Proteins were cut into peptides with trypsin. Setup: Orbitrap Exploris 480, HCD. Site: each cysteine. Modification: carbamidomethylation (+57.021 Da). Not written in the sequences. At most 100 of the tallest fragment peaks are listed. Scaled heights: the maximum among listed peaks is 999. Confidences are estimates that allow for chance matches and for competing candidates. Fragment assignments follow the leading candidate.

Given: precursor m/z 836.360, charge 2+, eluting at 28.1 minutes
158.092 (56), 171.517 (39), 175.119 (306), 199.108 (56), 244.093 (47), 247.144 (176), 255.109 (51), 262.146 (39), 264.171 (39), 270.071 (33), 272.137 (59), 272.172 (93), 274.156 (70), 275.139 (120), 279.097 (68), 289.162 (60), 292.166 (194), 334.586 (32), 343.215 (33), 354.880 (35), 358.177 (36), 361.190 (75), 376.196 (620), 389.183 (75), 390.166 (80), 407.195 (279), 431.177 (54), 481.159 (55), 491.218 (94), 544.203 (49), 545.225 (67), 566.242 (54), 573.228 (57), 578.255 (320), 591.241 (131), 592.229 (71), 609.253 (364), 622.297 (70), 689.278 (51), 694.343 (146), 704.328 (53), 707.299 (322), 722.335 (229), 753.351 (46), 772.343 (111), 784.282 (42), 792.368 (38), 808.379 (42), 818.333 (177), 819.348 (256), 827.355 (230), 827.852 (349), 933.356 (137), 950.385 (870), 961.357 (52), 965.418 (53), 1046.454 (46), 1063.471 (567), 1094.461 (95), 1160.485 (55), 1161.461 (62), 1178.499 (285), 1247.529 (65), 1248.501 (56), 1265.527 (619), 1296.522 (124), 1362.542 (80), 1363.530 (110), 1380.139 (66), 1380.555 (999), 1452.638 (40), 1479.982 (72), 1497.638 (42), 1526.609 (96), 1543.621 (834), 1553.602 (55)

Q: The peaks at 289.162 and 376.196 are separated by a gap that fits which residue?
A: Gap 87.034: serine (S), residue mass 87.032.

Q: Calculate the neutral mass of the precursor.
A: 1670.705 Da, obtained as 2 × (m/z − 1.00728).

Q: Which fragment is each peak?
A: 175.119 y1 +R, 289.162 y2 +N, 376.196 y3 +S, 491.218 y4 +D, 578.255 y5 +S, 707.299 y6 +E, 950.385 y8 +NE, 1063.471 y9 +I, 1178.499 y10 +D, 1265.527 y11 +S, 1380.555 y12 +D, 1543.621 y13 +Y, 292.166 b2 +KY, 407.195 b3 +D, 609.253 b5 +SD, 722.335 b6 +I, 965.418 b8 +NE, 1094.461 b9 +E, 1296.522 b11 +SD, 158.092 y1-NH3, 272.137 y2-NH3, 689.278 y6-H2O, 818.333 y7-H2O, 933.356 y8-NH3, 1046.454 y9-NH3, 1160.485 y10-H2O, 1161.461 y10-NH3, 1247.529 y11-H2O, 1248.501 y11-NH3, 1362.542 y12-H2O, 1363.530 y12-NH3, 1526.609 y13-NH3, 274.156 b2-H2O, 275.139 b2-NH3, 389.183 b3-H2O, 390.166 b3-NH3, 592.229 b5-NH3, 704.328 b6-H2O, 819.348 b7-NH3, 264.171 a2, 694.343 a6, 827.355 precursor-H2O++, 827.852 precursor-NH3++, 244.093 NE internal, 279.097 YD internal, 431.177 DSDI internal, 481.159 YDSD internal

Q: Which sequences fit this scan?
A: KYDSDINEESDSNR [confident, 99%]

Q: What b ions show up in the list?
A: b2, b3, b5, b6, b8, b9 and b11.

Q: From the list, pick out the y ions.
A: y1, y2, y3, y4, y5, y6, y8, y9, y10, y11, y12 and y13.

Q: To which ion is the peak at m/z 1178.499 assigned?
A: The annotation at m/z 1178.499 is y10, which stands for the last 10 residues (DINEESDSNR), charge 1+.